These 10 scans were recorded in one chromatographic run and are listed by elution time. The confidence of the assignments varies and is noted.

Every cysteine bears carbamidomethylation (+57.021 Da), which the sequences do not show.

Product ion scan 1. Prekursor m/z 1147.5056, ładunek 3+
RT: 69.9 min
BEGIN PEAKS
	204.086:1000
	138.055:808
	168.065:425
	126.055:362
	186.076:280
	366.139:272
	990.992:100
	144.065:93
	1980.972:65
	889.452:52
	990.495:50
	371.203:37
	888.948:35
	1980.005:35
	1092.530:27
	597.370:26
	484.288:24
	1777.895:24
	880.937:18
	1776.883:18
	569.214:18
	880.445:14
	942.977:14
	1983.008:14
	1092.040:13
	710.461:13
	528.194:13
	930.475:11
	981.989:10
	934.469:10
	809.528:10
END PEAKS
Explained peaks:
- 371.203: y3 +HSK
- 484.288: y4 +I
- 597.370: y5 +I
- 710.461: y6 +I
- 809.528: y7 +V
- 138.055: HexNAc fragment
- 144.065: HexNAc fragment
- 168.065: HexNAc-2H2O
- 186.076: HexNAc-H2O
- 204.086: HexNAc
- 366.139: HexHexNAc
- 528.194: Hex2HexNAc
- 888.948: Y0 2+
- 990.495: Y1 2+
- 1092.040: Y2 2+
- 1776.883: Y0
- 889.452: Y0 2+ M+1
- 990.992: Y1 2+ M+1
- 1777.895: Y0 M+1
Ranked matches:
1. FTCN[Glycan:HexNAc5Hex4]QTTDVIIIHSK: strong
Matched intensity: 85%; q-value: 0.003; Source protein: Aminopeptidase N (Anpep, P97449)

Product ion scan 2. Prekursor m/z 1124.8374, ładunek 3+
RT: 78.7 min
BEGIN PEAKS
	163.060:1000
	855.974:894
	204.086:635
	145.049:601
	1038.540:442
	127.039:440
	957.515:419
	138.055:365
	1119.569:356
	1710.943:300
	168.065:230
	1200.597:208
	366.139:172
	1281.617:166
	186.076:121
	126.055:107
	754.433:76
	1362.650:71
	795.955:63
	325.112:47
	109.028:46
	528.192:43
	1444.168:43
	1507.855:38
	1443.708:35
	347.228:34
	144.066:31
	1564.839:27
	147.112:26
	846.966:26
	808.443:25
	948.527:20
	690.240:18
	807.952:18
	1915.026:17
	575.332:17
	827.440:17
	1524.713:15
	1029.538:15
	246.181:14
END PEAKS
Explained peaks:
- 147.112: y1 +K
- 246.181: y2 +V
- 347.228: y3 +T
- 575.332: b5
- 948.527: b8 +PLY
- 138.055: HexNAc fragment
- 144.066: HexNAc fragment
- 168.065: HexNAc-2H2O
- 186.076: HexNAc-H2O
- 204.086: HexNAc
- 366.139: HexHexNAc
- 528.192: Hex2HexNAc
- 754.433: Y0 2+
- 855.974: Y1 2+
- 957.515: Y2 2+
- 1038.540: Y3 2+
- 1119.569: Y4 2+
- 1200.597: Y5 2+
- 1507.855: Y0
- 1710.943: Y1
Ranked matches:
1. IFGTRPLYN[Glycan:HexNAc2Hex9]VTVK: strong
Matched intensity: 61%; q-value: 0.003; Source protein: Sucrase-isomaltase, intestinal (Mgam, A0A571BF69)

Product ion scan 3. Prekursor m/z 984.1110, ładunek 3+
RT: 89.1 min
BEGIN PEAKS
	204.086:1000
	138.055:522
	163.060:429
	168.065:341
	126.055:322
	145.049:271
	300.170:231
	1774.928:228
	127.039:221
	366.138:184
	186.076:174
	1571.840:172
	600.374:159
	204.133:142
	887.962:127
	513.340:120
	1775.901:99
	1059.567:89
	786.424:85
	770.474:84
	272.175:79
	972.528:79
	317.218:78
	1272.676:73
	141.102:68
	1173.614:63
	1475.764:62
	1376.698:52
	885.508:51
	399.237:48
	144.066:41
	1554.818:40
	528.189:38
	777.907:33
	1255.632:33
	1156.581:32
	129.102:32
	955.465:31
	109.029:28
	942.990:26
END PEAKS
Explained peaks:
- 204.133: y2 +GK
- 317.218: y3 +I
- 513.340: y5 +PV
- 600.374: y6 +S
- 770.474: y8 +GI
- 885.508: y9 +D
- 972.528: y10 +S
- 1059.567: y11 +S
- 1173.614: y12 +N
- 1272.676: y13 +V
- 300.170: b2 +IW
- 399.237: b3 +V
- 1156.581: b11
- 1255.632: b12 +V
- 129.102: y1-H2O
- 955.465: b9-NH3
- 272.175: a2
- 138.055: HexNAc fragment
- 144.066: HexNAc fragment
- 168.065: HexNAc-2H2O
- 186.076: HexNAc-H2O
- 204.086: HexNAc
- 366.138: HexHexNAc
- 528.189: Hex2HexNAc
- 786.424: Y0 2+
- 887.962: Y1 2+
- 1571.840: Y0
- 1774.928: Y1
Ranked matches:
1. IWVN[Glycan:HexNAc2Hex6]SSDGISPVIGK: strong
Matched intensity: 72%; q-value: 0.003; Source protein: Sucrase-isomaltase, intestinal (Mgam, A0A571BF69)

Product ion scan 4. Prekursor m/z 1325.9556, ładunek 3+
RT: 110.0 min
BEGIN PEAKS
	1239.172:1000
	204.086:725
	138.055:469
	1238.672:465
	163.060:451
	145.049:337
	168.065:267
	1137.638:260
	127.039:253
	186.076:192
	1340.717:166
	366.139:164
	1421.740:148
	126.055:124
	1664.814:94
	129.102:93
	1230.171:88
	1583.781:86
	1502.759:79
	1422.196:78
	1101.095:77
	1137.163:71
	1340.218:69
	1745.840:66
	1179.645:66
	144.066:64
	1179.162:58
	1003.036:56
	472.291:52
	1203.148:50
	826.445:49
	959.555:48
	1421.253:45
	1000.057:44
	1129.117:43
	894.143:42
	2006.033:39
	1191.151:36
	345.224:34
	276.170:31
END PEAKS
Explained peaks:
- 345.224: y3 +LGR
- 959.555: y9
- 276.170: b2 +KF
- 472.291: b4 +PV
- 826.445: b7-H2O
- 138.055: HexNAc fragment
- 144.066: HexNAc fragment
- 168.065: HexNAc-2H2O
- 186.076: HexNAc-H2O
- 204.086: HexNAc
- 366.139: HexHexNAc
- 1238.672: Y1 2+
- 1340.218: Y2 2+
- 1421.253: Y3 2+
- 1239.172: Y1 2+ M+1
- 1340.717: Y2 2+ M+1
Ranked matches:
1. KFPVPFQKENVTATLVELGR, glycosylated (about 1703 Da of glycan, composition uncertain): strong

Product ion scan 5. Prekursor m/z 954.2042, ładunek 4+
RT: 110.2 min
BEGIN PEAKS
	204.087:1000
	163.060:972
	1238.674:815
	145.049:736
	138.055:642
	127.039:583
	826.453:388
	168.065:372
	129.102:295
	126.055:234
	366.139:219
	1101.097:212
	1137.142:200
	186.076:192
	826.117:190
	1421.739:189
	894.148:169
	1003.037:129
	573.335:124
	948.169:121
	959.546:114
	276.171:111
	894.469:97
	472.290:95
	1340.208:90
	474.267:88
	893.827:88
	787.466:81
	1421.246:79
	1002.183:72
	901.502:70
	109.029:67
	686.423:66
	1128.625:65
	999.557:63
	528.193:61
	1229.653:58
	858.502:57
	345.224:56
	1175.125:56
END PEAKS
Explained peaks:
- 345.224: y3 +LGR
- 474.267: y4 +E
- 573.335: y5 +V
- 686.423: y6 +L
- 787.466: y7 +T
- 858.502: y8 +A
- 959.546: y9 +T
- 901.502: y16 2+
- 999.557: y18 2+ +PV
- 276.171: b2 +KF
- 472.290: b4 +PV
- 826.453: b7-H2O
- 138.055: HexNAc fragment
- 168.065: HexNAc-2H2O
- 186.076: HexNAc-H2O
- 204.087: HexNAc
- 366.139: HexHexNAc
- 528.193: Hex2HexNAc
- 826.117: Y1 3+
- 1137.142: Y0 2+
- 1238.674: Y1 2+
- 1340.208: Y2 2+
- 1421.246: Y3 2+
- 1421.739: Y3 2+ M+1
Ranked matches:
1. KFPVPFQKEN[Glycan:HexNAc2Hex7]VTATLVELGR: strong
Matched intensity: 58%; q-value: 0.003

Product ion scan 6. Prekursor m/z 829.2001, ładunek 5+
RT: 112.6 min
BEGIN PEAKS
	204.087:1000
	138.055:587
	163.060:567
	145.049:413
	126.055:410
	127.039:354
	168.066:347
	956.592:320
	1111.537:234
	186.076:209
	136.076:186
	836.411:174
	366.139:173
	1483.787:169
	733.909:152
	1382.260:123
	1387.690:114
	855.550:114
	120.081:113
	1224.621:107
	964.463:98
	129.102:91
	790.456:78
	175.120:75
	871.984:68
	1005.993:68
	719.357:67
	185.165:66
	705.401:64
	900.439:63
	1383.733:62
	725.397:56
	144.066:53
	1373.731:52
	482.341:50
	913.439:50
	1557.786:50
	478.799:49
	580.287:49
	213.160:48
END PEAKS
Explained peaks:
- 175.120: y1 +R
- 213.160: b2 +VI
- 482.341: b4 +LR
- 855.550: b7 +PYL
- 956.592: b8 +T
- 478.799: b8 2+
- 705.401: b12 2+
- 733.909: b13 2+ +G
- 790.456: b14 2+ +L
- 871.984: b15 2+ +Y
- 725.397: b13-NH3 2+
- 185.165: a2
- 138.055: HexNAc fragment
- 144.066: HexNAc fragment
- 168.066: HexNAc-2H2O
- 186.076: HexNAc-H2O
- 204.087: HexNAc
- 366.139: HexHexNAc
- 1382.260: Y0 2+
- 1483.787: Y1 2+
- 120.081: immonium F
- 136.076: immonium Y
Ranked matches:
1. VILRPYLTPNNQGLYIFQGN[Glycan:HexNAc2Hex6]STVR: strong
Matched intensity: 58%; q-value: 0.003; Source protein: Aminopeptidase N (Anpep, P97449)

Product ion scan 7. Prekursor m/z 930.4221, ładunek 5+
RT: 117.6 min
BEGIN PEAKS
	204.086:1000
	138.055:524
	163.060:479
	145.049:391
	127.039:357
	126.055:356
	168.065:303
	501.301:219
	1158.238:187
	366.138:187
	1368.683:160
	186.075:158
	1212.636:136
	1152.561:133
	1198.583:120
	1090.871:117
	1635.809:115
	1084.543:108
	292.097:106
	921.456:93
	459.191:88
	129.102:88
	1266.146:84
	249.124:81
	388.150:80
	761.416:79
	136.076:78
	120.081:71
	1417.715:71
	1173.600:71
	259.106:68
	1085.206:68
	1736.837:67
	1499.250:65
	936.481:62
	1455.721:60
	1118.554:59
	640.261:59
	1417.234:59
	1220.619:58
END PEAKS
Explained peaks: none
Ranked matches: no reliable match

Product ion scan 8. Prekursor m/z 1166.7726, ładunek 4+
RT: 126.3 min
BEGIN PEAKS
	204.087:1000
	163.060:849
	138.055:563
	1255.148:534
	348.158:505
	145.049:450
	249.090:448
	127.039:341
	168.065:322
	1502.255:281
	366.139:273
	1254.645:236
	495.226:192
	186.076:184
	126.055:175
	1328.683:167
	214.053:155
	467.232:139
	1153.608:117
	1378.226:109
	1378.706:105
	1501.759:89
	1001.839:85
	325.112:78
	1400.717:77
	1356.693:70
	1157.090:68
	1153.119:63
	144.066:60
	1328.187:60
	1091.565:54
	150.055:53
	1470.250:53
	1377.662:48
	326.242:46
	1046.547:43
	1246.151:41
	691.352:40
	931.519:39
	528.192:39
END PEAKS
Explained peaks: none
Ranked matches: no peptide assigned

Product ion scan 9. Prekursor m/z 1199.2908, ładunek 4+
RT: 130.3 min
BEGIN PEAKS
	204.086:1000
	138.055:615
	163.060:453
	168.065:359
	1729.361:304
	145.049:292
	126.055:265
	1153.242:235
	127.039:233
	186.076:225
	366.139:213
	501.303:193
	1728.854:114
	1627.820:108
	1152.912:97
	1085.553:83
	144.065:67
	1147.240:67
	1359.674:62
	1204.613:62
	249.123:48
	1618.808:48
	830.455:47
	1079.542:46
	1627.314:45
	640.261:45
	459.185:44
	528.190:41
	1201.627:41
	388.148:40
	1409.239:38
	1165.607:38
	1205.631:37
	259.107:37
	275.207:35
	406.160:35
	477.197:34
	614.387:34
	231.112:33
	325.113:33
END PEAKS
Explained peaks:
- 275.207: y2 +KK
- 501.303: y4 +PE
- 614.387: y5 +I
- 830.455: y7 +SE
- 1204.613: y11
- 1165.607: y22 2+
- 406.160: b3 +EFE
- 477.197: b4 +A
- 640.261: b5 +Y
- 259.107: b2-H2O
- 388.148: b3-H2O
- 459.185: b4-H2O
- 249.123: a2
- 138.055: HexNAc fragment
- 144.065: HexNAc fragment
- 168.065: HexNAc-2H2O
- 186.076: HexNAc-H2O
- 204.086: HexNAc
- 366.139: HexHexNAc
- 528.190: Hex2HexNAc
- 1152.912: Y1 3+
- 1627.314: Y0 2+
- 1728.854: Y1 2+
- 1153.242: Y1 3+ M+1
- 1627.820: Y0 2+ M+1
- 1729.361: Y1 2+ M+1
Ranked matches:
1. EFEAYVN[Glycan:HexNAc2Hex7]ASGEHGIVVFSLGSMVSEIPEKK: strong
Matched intensity: 70%; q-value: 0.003

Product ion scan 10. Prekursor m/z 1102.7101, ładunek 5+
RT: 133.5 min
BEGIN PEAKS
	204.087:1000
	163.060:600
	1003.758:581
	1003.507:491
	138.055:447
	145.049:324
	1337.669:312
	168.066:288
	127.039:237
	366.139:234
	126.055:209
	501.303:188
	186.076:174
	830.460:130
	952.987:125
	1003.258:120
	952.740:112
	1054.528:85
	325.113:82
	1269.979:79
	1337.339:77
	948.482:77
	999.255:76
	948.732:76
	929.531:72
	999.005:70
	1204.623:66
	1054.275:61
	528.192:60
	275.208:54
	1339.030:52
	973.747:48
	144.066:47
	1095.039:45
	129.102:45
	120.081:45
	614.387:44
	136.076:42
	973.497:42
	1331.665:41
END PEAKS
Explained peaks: none
Ranked matches: no peptide assigned

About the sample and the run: The material is from Mus musculus. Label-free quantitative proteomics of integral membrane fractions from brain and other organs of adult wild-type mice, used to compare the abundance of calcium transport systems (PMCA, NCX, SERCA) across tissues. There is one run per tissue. Sample conditions: genotype: wild type; material: intestine; extract: integral membrane fraction (carbonate-extracted); time: adult. The peptides come from proteins digested with trypsin.